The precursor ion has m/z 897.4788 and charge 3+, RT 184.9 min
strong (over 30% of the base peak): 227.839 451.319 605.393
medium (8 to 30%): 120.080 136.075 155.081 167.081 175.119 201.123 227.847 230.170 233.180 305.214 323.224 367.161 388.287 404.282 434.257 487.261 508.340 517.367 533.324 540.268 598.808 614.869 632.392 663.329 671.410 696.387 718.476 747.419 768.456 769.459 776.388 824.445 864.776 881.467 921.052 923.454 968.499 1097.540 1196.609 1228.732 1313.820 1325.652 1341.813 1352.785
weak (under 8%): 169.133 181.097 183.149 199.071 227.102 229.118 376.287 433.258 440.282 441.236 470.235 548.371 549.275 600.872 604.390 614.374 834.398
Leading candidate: [+304.2071]-EVYQGSEVEC[+57.0215]TVSSLLPGK[+304.2071] - 0.99
Modified residues: a TMTpro tag on the N-terminus, carbamidomethylation on C10 and a TMTpro tag on K19
Molecular formula: C105[13C]14H194N24[15N]4O39S
Error: +0.6 ppm
Cleavages seen: 13 of 18
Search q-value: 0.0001
Taxon: Homo sapiens
Observed mass: 2689.415 Da
Peak annotations:
451.32,y_1+
508.34,y_2+
605.39,y_3+
718.48,y_4+
434.26,b_1+
533.32,b_2+
696.39,b_3+
824.45,b_4+
881.47,b_5+
968.50,b_6+
1097.54,b_7+
1196.61,b_8+
1325.65,b_9+
136.08,imm. Y
305.21,cleaved tag

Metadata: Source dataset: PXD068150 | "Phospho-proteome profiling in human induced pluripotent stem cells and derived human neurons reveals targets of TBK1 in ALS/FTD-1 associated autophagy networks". The sample material stems from Homo sapiens. Sample details: method: TMTpro 18-plex, Orbitrap HCD MS2. Cleavage enzyme: trypsin. Peptides were fragmented with HCD.